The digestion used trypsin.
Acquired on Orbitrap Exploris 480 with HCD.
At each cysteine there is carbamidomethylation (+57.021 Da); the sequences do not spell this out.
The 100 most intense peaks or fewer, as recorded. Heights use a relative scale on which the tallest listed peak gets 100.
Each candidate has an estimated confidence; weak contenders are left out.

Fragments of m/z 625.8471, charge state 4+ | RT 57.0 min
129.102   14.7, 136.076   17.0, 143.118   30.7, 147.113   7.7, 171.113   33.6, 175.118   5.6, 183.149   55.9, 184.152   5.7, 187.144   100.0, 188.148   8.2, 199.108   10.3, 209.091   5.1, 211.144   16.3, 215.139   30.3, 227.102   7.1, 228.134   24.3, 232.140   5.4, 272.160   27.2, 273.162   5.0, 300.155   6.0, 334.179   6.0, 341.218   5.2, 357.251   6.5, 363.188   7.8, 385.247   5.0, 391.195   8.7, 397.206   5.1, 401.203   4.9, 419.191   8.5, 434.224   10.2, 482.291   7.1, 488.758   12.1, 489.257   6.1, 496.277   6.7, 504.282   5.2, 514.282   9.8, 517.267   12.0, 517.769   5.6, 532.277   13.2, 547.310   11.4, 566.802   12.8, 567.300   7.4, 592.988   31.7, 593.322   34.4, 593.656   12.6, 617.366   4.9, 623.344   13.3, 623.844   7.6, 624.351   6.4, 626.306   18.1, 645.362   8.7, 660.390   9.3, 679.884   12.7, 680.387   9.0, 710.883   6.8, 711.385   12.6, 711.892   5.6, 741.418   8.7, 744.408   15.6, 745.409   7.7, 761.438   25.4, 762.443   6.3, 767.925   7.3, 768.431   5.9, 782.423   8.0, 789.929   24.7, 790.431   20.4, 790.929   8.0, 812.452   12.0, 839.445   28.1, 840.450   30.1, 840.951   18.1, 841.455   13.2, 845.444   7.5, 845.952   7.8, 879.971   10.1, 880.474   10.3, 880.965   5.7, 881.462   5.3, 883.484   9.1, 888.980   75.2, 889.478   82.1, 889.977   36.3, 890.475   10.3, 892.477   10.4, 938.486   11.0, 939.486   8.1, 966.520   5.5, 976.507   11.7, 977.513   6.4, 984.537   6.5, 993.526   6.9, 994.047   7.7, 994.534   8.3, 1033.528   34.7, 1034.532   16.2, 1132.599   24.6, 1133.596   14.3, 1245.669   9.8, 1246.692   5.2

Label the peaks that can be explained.
136.08 [imm(Y)], 143.12 [IG-CO internal], 171.11 [IG internal], 175.12 [y1], 183.15 [PI-CO internal], 184.15 [PI-CO internal 13C], 187.14 [a2], 188.15 [a2 13C], 199.11 [PT internal], 209.09 [EP-H2O internal], 211.14 [PI internal], 215.14 [b2], 227.10 [EP internal], 232.14 [y2], 272.16 [b3], 273.16 [b3 13C], 300.16 [GLE internal], 357.25 [a4], 385.25 [b4], 397.21 [GLEP internal], 419.19 [PTGY internal], 488.76 [y10^2], 489.26 [y10^2 13C], 496.28 [b5-H2O], 514.28 [b5], 517.27 [y11^2], 517.77 [y11^2 13C], 532.28 [PTGYL internal], 566.80 [y12^2], 567.30 [y12^2 13C], 592.99 [y18^3], 593.32 [y18^3 13C], 593.66 [y18^3 13C2], 623.34 [y13^2], 623.84 [y13^2 13C], 624.35 [y13^2 13C2], 645.36 [PTGYLI internal], 679.88 [y14^2], 680.39 [y14^2 13C], 782.42 [y8], 789.93 [y16^2], 790.43 [y16^2 13C], 790.93 [y16^2 13C2], 839.45 [y9], 840.45 [y17^2], 840.95 [y17^2 13C], 841.46 [y17^2 13C2], 879.97 [y18-H2O^2], 880.47 [y18-H2O^2 13C], 888.98 [y18^2], 889.48 [y18^2 13C], 889.98 [y18^2 13C2], 890.48 [y18^2 13C3], 976.51 [y10], 977.51 [y10 13C], 994.05 [y20^2], 1033.53 [y11], 1034.53 [y11 13C], 1132.60 [y12], 1133.60 [y12 13C], 1245.67 [y13]

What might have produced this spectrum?
TIGLEPIPTGYLIVGHGGTAAHIGR [confident]

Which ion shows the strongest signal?
m/z 187.144 is assigned as a2, that is, the first 2 residues (TI), charge 1+, minus CO.